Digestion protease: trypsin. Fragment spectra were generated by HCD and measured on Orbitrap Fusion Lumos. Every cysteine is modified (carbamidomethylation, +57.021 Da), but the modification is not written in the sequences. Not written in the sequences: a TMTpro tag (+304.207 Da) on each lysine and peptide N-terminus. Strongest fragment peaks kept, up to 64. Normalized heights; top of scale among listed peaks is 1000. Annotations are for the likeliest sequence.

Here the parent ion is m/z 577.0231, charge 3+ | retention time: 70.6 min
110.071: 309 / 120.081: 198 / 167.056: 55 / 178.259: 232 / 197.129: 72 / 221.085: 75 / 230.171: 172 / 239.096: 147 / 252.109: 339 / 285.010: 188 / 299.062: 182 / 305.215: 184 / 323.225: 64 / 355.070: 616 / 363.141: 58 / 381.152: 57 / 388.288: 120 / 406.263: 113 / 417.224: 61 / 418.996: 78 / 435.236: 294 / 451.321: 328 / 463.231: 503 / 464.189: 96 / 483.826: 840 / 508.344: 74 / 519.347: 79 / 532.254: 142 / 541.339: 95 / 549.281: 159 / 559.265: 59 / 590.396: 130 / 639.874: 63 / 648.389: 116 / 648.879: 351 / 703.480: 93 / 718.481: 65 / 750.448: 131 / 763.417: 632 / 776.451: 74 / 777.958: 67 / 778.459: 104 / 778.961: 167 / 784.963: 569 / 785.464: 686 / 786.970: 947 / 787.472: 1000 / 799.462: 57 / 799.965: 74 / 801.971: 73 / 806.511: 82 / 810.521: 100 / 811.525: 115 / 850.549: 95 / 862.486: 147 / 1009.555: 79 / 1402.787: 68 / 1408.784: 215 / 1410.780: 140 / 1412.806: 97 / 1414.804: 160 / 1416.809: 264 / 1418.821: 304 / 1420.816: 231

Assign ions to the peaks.
- 451.321: y1
- 483.826: y5 2+
- 541.339: y6 2+
- 406.263: b1
- 519.347: b2
- 648.389: b3
- 763.417: b4
- 862.486: b5
- 1009.555: b6
- 639.874: b8 2+
- 590.396: y2-NH3
- 703.480: y3-NH3
- 850.549: y4-NH3
- 120.081: immonium F
- 305.215: tag ion

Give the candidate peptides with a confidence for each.
TLEDVFLRK, 99%

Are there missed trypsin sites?
1 missed: after R8.